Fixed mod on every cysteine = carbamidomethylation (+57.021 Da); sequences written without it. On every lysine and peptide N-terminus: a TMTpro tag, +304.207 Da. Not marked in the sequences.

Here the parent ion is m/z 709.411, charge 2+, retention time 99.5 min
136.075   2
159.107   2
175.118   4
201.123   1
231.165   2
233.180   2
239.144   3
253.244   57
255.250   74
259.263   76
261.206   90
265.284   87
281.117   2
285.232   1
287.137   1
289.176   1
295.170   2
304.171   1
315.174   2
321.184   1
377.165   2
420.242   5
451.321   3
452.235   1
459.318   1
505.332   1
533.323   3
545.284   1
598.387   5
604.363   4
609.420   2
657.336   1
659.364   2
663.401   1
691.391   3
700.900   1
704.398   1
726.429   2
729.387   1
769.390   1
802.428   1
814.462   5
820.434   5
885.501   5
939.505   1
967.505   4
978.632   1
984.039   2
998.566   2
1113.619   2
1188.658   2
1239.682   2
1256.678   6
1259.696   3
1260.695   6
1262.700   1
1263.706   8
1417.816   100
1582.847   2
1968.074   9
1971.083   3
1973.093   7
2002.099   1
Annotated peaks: b1 (420.242) | y1 (451.321) | a2 (505.332) | b2 (533.323) | y2 (598.387) | b3 (604.363) | a4 (663.401) | b4 (691.391) | precursor-NH3++ (700.900) | b5-H2O (802.428) | y4 (814.462) | b5 (820.434) | y5 (885.501) | a6 (939.505) | b6 (967.505) | y6 (998.566) | precursor (1417.816)
Assignment: DIASEFK
Assignment confidence: 90%
Molecular formula: C52[13C]14H106N10[15N]4O19
Cleavages seen: 6 of 6
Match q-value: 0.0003
Observed mass: 1416.807 Da

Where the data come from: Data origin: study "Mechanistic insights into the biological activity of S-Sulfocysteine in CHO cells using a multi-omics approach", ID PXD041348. The sample comes from Cricetulus griseus. Conditions of this sample: run type: fraction series; strain: CHO-K1 GS; material: cells; extract: tryptic peptides, high pH reversed-phase fraction; fraction: fraction 2. Proteolytic enzyme: trypsin. Analysis was carried out on timsTOF Pro.